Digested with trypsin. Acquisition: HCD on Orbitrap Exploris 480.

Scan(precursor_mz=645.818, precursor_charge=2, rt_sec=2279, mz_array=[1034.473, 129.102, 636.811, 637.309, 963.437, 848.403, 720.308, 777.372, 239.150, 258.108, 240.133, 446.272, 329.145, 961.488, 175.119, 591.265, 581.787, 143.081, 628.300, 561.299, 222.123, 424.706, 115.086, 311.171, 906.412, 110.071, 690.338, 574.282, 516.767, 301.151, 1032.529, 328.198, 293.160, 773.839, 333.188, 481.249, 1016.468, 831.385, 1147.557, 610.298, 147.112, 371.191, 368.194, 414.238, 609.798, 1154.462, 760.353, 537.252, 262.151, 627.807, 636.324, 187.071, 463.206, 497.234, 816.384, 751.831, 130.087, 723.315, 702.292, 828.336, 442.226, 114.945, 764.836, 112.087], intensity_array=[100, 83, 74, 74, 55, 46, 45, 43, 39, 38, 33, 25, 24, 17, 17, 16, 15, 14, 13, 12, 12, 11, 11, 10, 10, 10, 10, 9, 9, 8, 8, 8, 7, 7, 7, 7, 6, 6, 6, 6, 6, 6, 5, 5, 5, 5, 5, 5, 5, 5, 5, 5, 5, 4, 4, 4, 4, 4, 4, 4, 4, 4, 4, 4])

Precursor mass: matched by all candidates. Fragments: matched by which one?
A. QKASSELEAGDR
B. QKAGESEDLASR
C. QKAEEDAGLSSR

The peptide is QKAGESEDLASR (B).

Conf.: 99%
Annotated peaks:
112.087	imm. R-NH3
175.119	y1+
187.071	internal GE
239.150	b2-H2O+
240.133	b2-NH3+
262.151	y2+
301.151	b6++
311.171	b3-NH3+
328.198	b3+
333.188	y3+
368.194	b4-NH3+
446.272	y4+
497.234	b5-NH3+
561.299	y5+
581.787	y11++
636.811	p-H2O++
637.309	p-NH3++
690.338	y6+
760.353	y7-NH3+
777.372	y7+
828.336	b8-NH3+
906.412	y8+
963.437	y9+
1016.468	y10-H2O+
1034.473	y10+
Probable co-eluting peptide: AADALKEQQC[Carbamidomethyl]R, 2+, precursor 645.32. Ions: b2+ 143.081, b3+ 258.108, b4+ 329.145, b5+ 442.226, y3+ 463.206, y4+ 591.265, y5+ 720.308, y6+ 848.403, y7+ 961.488, y8+ 1032.529, y9+ 1147.557